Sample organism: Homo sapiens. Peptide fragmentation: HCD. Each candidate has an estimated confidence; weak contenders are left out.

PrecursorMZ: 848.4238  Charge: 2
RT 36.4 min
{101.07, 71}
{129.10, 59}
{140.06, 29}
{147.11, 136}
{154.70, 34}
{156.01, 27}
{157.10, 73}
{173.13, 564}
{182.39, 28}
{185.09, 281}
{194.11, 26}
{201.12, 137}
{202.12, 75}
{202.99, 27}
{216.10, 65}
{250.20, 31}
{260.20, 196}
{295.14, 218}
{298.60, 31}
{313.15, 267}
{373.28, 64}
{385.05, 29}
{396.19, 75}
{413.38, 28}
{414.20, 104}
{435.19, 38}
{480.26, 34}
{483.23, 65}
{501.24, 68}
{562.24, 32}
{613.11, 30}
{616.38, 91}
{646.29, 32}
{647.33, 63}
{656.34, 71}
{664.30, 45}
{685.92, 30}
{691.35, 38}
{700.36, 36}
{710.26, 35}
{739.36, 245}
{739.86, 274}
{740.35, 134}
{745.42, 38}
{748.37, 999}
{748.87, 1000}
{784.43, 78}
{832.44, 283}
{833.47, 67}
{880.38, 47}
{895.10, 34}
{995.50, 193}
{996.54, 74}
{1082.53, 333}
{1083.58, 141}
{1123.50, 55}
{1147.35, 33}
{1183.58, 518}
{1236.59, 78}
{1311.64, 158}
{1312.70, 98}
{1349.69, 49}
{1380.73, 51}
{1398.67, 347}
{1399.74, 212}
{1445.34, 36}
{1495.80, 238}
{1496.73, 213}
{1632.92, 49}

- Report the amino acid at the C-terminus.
  Lysine, written K.

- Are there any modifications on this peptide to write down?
  None.

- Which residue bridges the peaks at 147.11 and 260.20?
  The gap is 113.09, which matches leucine or isoleucine (L/I), residue mass 113.08.

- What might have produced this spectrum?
    SLPSQTSYSENEILK - 99%

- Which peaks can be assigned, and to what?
  147.11	y1
260.20	y2
373.28	y3
745.42	y6
832.44	y7
995.50	y8
1082.53	y9
1183.58	y10
1311.64	y11
1398.67	y12
748.37	y13++
201.12	b2
129.10	y1-H2O
739.36	y13-H2O++
739.86	y13-NH3++
173.13	a2
157.10	PS-CO internal
185.09	PS internal
216.10	SQ internal
295.14	PSQ-H2O internal
313.15	PSQ internal
414.20	PSQT internal
101.07	immonium Q
748.87	y13++ 13C